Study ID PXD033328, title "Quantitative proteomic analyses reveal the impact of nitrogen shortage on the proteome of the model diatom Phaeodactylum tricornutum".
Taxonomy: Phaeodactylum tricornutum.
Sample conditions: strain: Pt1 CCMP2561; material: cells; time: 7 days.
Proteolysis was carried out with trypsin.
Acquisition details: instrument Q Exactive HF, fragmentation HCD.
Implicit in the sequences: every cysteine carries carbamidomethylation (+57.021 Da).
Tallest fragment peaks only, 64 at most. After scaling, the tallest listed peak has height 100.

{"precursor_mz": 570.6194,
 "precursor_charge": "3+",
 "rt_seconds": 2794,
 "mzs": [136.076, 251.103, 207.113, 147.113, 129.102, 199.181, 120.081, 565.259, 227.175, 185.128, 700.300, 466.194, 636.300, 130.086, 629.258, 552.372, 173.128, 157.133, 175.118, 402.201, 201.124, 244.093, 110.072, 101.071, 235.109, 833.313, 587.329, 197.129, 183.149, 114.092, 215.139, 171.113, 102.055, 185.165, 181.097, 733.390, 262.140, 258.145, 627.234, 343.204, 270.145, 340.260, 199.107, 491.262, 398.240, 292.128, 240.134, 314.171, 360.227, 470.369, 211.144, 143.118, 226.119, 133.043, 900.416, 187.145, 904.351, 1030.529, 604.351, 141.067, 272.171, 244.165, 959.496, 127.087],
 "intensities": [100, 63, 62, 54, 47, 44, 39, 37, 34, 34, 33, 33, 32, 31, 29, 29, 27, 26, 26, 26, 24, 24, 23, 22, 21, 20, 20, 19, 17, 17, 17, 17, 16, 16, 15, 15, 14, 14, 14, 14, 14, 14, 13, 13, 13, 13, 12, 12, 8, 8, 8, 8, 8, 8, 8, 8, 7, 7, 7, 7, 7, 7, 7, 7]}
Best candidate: IINEPTAASLAYGM(ox)DK
Estimated confidence: 0.90
Mods: oxidation on M14; Taxon: Phaeodactylum tricornutum; Precursor neutral mass: 1708.836 Da; Order not shown by the fragments: N3-A8, S9-L10, G13-M14
Peak assignments: {"147.113": "y1", "262.140": "y2", "466.194": "y4", "629.258": "y5", "700.300": "y6", "900.416": "y8", "227.175": "b2", "129.102": "y1-H2O", "130.086": "y1-NH3", "402.201": "y4-CH4SO", "565.259": "y5-CH4SO", "636.300": "y6-CH4SO", "199.181": "a2", "270.145": "internal PTA", "292.128": "internal AYG", "102.055": "imm. E", "136.076": "imm. Y"}